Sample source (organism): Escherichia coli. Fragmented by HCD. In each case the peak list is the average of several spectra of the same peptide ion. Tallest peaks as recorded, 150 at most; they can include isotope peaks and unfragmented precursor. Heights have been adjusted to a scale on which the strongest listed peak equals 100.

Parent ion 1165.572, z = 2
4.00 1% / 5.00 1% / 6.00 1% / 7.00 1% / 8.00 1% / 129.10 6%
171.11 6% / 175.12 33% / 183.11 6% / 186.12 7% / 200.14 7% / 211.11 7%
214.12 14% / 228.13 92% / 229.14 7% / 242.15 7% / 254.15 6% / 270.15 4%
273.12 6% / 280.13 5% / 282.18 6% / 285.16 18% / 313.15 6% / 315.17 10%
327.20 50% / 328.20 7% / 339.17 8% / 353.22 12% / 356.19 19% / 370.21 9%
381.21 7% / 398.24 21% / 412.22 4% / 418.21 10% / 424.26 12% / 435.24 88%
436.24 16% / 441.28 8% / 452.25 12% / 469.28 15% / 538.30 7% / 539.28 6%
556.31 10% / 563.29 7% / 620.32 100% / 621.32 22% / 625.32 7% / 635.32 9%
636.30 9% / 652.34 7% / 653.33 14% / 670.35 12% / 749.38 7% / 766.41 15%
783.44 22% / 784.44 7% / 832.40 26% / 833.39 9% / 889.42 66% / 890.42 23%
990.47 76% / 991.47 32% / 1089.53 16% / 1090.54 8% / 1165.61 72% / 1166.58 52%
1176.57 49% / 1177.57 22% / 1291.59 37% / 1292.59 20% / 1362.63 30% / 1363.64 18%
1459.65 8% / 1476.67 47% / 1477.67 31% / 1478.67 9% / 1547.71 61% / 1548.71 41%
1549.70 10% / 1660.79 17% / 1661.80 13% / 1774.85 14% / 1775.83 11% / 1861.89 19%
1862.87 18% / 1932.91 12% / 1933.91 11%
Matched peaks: internal-VA (171.11); y1 (175.12); internal-NV-CO (186.12); a2 (200.14); b2-NH3 (211.11); internal-NV (214.12); b2 (228.13); b2 13C (229.14); internal-VAA (242.15); internal-ASN (273.12); internal-NVA (285.16); internal-SNL (315.17); b3 (327.20); b3 13C (328.20); internal-NVAA (356.19); internal-LANA (370.21); b4-NH3 (381.21); b4 (398.24); y3-NH3 (418.21); y3 (435.24); y3 13C (436.24); a5 (441.28); b5-NH3 (452.25); b5 (469.28); b6-H2O (538.30); b6-NH3 (539.28); b6 (556.31); y4 (563.29); y5 (620.32); y5 13C (621.32); b7-H2O (652.34); b7-NH3 (653.33); b7 (670.35); b8-NH3 (766.41); b8 (783.44); b8 13C (784.44); y7 (832.40); y7 13C (833.39); y8 (889.42); y8 13C (890.42); y9 (990.47); y9 13C (991.47); y10 (1089.53); y10 13C (1090.54); y11 (1176.57); y11 13C (1177.57); y12 (1291.59); y12 13C (1292.59); y13 (1362.63); y13 13C (1363.64); y14-NH3 (1459.65); y14 (1476.67); y14 13C (1477.67); y14 13C2 (1478.67); y15 (1547.71); y15 13C (1548.71); y15 13C2 (1549.70); y16 (1660.79); y16 13C (1661.80); y17 (1774.85); y18 (1861.89); y18 13C (1862.87); y19 (1932.91); y19 13C (1933.91)
Candidate sequences:
* LNVAASNLANADSVTGPDGQPYR (99%)
Chemical formula: C98H156N30O36 | Share of listed intensity explained: 86% | Bonds covered: 19 of 22 | Species: Escherichia coli | Order not fixed by the main ion series: L1-N2, P17-D18, P21-Y22